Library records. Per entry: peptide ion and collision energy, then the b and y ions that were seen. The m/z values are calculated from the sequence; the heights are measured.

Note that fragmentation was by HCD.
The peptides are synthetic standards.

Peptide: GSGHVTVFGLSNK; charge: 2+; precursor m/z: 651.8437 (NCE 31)
147.113	27	y1
261.156	26	y2
339.141	64	b4
348.188	35	y3
438.210	52	b5
461.272	9	y4
518.293	31	y5
539.257	22	b6
551.306	21	y10²⁺
579.817	11	y11²⁺
638.326	18	b7
665.362	38	y6
764.430	18	y7
785.394	15	b8
842.416	20	b9
865.478	100	y8
955.500	22	b10
964.546	55	y9

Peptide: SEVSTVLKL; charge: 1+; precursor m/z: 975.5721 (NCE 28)
132.102	17	y1
217.082	96	b2
260.197	70	y2
316.150	53	b3
373.281	70	y3
472.349	36	y4
504.230	60	b5
573.397	26	y5
603.298	100	b6
660.429	34	y6
716.383	74	b7
759.497	36	y7

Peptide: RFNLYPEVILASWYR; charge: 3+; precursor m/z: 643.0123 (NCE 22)
175.119	4	y1
338.182	8	y2
341.669	1	y5²⁺
347.687	1	b5²⁺
396.214	4	b6²⁺
398.211	9	y6²⁺
454.753	11	y7²⁺
460.735	12	b7²⁺
504.287	2	y8²⁺
510.269	67	b8²⁺
524.262	20	y3
531.304	11	b4
566.811	68	b9²⁺
611.294	70	y4
617.335	24	y10²⁺
623.353	46	b10²⁺
658.872	23	b11²⁺
682.331	100	y5
694.367	40	b5
702.388	6	b12²⁺
795.415	64	y6
908.499	25	y7
920.462	34	b7
1007.567	5	y8
1019.531	58	b8
1132.615	32	b9
1233.663	5	y10

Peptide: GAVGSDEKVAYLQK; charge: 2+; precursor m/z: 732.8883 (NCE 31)
129.066	10	b2
147.113	76	y1
228.134	29	b3
275.171	38	y2
285.156	14	b4
388.255	38	y3
457.733	10	b10²⁺
551.319	33	y4
590.814	19	y10²⁺
619.325	67	y11²⁺
622.356	43	y5
668.859	100	y12²⁺
721.424	29	y6
843.421	19	b9
849.519	29	y7
914.458	24	b10
978.562	29	y8
1077.521	29	b11
1093.589	29	y9
1180.621	24	y10
1190.605	38	b12
1237.642	71	y11
1318.664	29	b13
1336.711	14	y12

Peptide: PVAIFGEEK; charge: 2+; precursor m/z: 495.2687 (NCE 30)
147.113	4	y1
197.128	32	b2
268.166	21	b3
276.155	9	y2
381.250	5	b4
462.219	11	y4
609.288	29	y5
714.382	2	b7
722.372	18	y6
793.409	100	y7
892.477	27	y8

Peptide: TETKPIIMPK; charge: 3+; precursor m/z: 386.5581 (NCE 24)
147.113	16	y1
231.098	26	b2
244.166	52	y2
301.191	6	y5²⁺
349.717	18	y6²⁺
375.206	29	y3
413.765	7	y7²⁺
464.288	29	y8²⁺
488.290	23	y4
528.810	17	y9²⁺
601.374	6	y5
670.377	9	b6
698.427	100	y6
783.461	6	b7

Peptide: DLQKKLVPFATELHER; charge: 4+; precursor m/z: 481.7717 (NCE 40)
175.119	100	y1
221.114	23	y3²⁺
229.118	21	b2
243.140	2	b4²⁺
277.656	10	y4²⁺
304.162	30	y2
342.177	5	y5²⁺
357.177	13	b3
363.729	6	b6²⁺
367.189	21	y9³⁺
392.701	20	y6²⁺
413.263	3	b7²⁺
428.220	20	y7²⁺
441.220	59	y3
485.272	8	b4
501.754	20	y8²⁺
550.280	19	y9²⁺
554.305	50	y4
613.367	12	b5
656.356	3	y11²⁺
683.347	34	y5
726.451	17	b6
784.395	54	y6
825.519	7	b7
855.432	78	y7
1002.500	35	y8
1099.553	4	y9

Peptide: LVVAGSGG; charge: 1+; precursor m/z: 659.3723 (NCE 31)
133.061	7	y2
213.160	100	b2
220.093	22	y3
277.114	19	y4
312.228	73	b3
348.151	38	y5
383.265	17	b4
440.287	7	b5
447.220	31	y6
527.319	5	b6
584.340	2	b7

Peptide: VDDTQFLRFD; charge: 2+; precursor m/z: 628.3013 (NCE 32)
134.045	3	y1
215.103	68	b2
281.113	21	y2
330.130	42	b3
413.216	2	y6²⁺
431.177	21	b4
437.214	73	y3
488.248	4	b8²⁺
550.298	60	y4
559.236	6	b5
697.367	100	y5
706.304	4	b6
825.425	50	y6
926.473	35	y7
975.489	11	b8
1041.500	49	y8
1156.527	46	y9

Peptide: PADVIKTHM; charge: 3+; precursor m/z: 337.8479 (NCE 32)
150.058	16	y1
169.097	18	b2
284.124	100	b3
287.117	52	y2
315.176	3	y5²⁺
364.710	3	y6²⁺
383.193	19	b4
388.165	28	y3
422.223	4	y7²⁺
457.742	1	y8²⁺
516.260	27	y4
629.344	15	y5
728.412	2	y6
843.439	1	y7

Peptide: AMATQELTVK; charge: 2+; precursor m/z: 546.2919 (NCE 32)
147.113	37	y1
203.085	71	b2
246.181	8	y2
274.122	13	b3
295.181	2	y5²⁺
347.229	20	y3
359.211	3	y6²⁺
375.170	3	b4
409.735	6	y7²⁺
460.313	14	y4
510.773	3	y9²⁺
589.356	22	y5
717.414	33	y6
818.462	49	y7
889.499	100	y8
1020.539	3	y9

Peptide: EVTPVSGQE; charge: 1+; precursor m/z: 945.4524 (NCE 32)
229.118	6	b2
276.119	9	y2
330.166	8	b3
420.173	22	y4
519.241	4	y5
526.287	5	b5
616.294	100	y6
717.341	15	y7